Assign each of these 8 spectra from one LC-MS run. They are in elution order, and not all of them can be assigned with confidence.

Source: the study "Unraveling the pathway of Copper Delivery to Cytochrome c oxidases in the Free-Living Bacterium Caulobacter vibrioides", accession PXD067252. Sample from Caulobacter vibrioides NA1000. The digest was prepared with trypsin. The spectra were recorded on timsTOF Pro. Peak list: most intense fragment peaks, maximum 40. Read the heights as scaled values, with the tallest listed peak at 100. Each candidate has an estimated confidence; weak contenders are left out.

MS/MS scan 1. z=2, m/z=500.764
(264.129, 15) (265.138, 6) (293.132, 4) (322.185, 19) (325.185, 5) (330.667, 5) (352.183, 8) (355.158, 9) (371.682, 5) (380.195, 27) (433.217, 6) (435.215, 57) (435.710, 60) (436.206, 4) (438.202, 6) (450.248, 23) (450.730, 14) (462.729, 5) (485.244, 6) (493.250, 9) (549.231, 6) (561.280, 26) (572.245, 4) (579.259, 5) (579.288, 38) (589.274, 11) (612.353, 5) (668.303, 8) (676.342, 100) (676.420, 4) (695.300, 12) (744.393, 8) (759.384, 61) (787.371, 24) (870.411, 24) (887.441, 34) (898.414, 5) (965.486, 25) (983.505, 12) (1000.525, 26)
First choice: LQT[-18.0106]PEQFR
Reliability: 90%
Modifications: dehydration on T3
Chemical formula: C45H69N13O13
Neutral mass: 999.513 Da
Explained peaks:
322.185: y2
325.185: b3
371.682: y6-17^2
380.195: y6^2
433.217: y3-17
435.215: y7-18^2
435.710: y7-17^2
438.202: internal QT[-18.0106]PE
450.248: y3
561.280: y4-18
579.288: y4
676.342: y5
759.384: y6
870.411: y7-17
887.441: y7
1000.525: precursor

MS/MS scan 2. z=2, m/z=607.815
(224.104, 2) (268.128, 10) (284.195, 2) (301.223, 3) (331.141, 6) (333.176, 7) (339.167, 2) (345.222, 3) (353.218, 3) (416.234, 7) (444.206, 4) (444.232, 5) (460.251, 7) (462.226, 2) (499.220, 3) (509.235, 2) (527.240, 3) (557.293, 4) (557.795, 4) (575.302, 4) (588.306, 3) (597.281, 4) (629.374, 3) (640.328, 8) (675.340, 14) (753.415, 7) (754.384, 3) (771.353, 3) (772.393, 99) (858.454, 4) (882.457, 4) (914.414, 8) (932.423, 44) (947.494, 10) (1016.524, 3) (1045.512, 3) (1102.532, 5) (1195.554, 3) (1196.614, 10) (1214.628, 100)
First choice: TPS[-18.0106]ASTLIEGEK
Reliability: 55%
Other contenders: T[-18.0106]PSASTLIEGEK (prob. 25%)
These differ only in where the modification sits.
Neutral mass: 1213.615 Da
Explained peaks, taking the likeliest candidate:
268.128: b3
333.176: y3
339.167: b4
444.206: y4-18
462.226: y4
509.235: b6-18
527.240: b6
557.293: y11^2
557.795: y11^2 M+1
575.302: y5
640.328: b7
753.415: b8
772.393: y7-17
858.454: y8-18
882.457: b9
947.494: y9
1016.524: y10
1214.628: precursor

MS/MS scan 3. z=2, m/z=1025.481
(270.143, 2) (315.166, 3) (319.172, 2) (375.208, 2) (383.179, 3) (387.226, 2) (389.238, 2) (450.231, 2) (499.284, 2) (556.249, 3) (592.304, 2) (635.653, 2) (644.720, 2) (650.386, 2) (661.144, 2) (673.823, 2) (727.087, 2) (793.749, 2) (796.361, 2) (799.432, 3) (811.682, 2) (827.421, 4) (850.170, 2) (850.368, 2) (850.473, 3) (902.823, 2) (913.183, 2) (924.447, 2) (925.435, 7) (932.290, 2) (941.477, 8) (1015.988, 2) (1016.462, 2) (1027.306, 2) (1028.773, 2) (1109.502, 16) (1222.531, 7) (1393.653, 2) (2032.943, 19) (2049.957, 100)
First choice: VTNIGGDGLNPN[+0.9840]TDFSQGSR
Reliability: 70%
Neutral mass: 2048.947 Da
Explained peaks:
315.166: b3
319.172: y3
796.361: y7
799.432: a9
827.421: b9
924.447: b10-17
925.435: y18^2
941.477: b10
1016.462: precursor-18^2
1109.502: y10
1393.653: y13
2049.957: precursor

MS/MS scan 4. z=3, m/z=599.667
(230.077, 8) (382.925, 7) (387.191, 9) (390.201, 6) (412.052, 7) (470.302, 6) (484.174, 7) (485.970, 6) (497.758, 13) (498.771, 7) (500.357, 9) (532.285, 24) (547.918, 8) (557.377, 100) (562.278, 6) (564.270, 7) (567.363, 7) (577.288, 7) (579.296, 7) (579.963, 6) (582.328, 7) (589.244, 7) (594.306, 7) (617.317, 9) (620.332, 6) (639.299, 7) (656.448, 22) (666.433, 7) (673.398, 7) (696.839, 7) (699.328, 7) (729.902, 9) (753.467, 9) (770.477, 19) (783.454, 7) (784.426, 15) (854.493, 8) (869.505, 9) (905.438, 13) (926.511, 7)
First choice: KLLDQGQ[+0.9840]AGDNVGVLLR
Reliability: 50%
Other contenders: KLLDQ[+0.9840]GQAGDNVGVLLR (prob. 35%)
These differ only in where the modification sits.
Neutral mass: 1795.979 Da
Explained peaks, taking the likeliest candidate:
230.077: internal DN
470.302: b4
498.771: y10-17^2
500.357: y4
557.377: y5
562.278: b11-18^2
656.448: y6
753.467: y7-17
770.477: y7
784.426: b7

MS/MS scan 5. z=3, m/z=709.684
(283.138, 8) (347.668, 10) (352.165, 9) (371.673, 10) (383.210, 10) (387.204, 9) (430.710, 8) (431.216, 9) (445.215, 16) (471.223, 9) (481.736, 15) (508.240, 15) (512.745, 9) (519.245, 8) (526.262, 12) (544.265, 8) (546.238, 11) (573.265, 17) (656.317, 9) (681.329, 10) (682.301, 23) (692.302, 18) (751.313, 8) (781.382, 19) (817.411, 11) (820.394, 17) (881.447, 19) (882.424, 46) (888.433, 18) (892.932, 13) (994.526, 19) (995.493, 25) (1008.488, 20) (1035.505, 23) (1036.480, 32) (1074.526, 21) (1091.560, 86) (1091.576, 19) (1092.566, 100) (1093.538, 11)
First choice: SQKPGQDFFPLTVN[+0.9840]YQEK
Reliability: 50%
Other contenders: SQKPGQDFFPLTVNYQ[+0.9840]EK (prob. 30%)
These differ only in where the modification sits.
Neutral mass: 2126.030 Da
Explained peaks, taking the likeliest candidate:
682.301: y5
781.382: y6
882.424: y7
888.433: b8
995.493: y8
1035.505: b9
1074.526: y9-18
1092.566: y9

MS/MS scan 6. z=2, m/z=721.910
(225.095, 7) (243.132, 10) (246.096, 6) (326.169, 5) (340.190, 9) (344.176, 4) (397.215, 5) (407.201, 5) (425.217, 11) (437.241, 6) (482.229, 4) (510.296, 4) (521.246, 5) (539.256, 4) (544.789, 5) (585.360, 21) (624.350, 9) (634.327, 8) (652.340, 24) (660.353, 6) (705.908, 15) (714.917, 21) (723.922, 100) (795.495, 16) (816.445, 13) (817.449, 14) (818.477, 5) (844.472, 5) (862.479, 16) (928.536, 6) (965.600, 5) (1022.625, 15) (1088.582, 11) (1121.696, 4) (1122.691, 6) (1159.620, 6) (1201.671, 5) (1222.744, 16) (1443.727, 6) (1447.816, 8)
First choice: AVLETLGVQ[+0.9840]DVVAK
Reliability: 45%
Neutral mass: 1441.805 Da
Explained peaks:
660.353: y6
816.445: y8
1159.620: y11

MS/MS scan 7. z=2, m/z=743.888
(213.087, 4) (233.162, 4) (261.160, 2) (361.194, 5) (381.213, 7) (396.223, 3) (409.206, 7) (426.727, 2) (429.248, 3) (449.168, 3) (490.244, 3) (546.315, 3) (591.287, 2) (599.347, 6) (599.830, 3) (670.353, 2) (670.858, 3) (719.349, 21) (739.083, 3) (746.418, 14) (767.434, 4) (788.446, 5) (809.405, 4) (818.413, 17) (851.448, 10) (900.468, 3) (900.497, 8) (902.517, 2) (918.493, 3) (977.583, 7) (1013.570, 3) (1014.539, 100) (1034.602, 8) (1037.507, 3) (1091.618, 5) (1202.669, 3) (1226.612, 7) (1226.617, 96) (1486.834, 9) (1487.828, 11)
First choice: FLPDPVVQTEWR
Reliability: 99%
Modifications: none
Chemical formula: C70H103N17O19
Neutral mass: 1485.761 Da
Explained peaks:
213.087: internal PD
233.162: a2
261.160: b2
361.194: y2
409.206: internal PDPV
490.244: y3
591.287: y4
670.353: y11^2
670.858: y11^2 M+1
719.349: y5
818.413: y6
900.468: y7-17
1014.539: y8
1226.617: y10

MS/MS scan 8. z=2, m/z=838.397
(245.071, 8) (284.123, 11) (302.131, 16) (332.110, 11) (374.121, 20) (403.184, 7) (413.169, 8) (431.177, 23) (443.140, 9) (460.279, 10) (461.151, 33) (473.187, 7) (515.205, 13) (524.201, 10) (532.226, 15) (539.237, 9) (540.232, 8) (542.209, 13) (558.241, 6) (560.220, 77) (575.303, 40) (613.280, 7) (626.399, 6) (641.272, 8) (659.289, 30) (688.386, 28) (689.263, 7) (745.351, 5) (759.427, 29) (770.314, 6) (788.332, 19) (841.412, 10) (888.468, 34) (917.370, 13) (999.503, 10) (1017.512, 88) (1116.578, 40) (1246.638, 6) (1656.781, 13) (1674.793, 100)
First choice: VSDEEVQ[+0.9840]EALDELAK
Reliability: 99%
Modifications: deamidation on Q7
Chemical formula: C70H114N16O31
Neutral mass: 1674.779 Da
Explained peaks:
284.123: b3-18
302.131: b3
332.110: internal SDE
374.121: internal DEE
403.184: a4
413.169: b4-18
431.177: b4
460.279: y4
461.151: internal SDEE
473.187: internal DEEV
532.226: a5
542.209: b5-18
560.220: b5
575.303: y5
641.272: b6-18
659.289: b6
688.386: y6
745.351: y13^2
759.427: y7
770.314: b7-18
788.332: b7
888.468: y8
917.370: b8
999.503: y9-18
1017.512: y9
1116.578: y10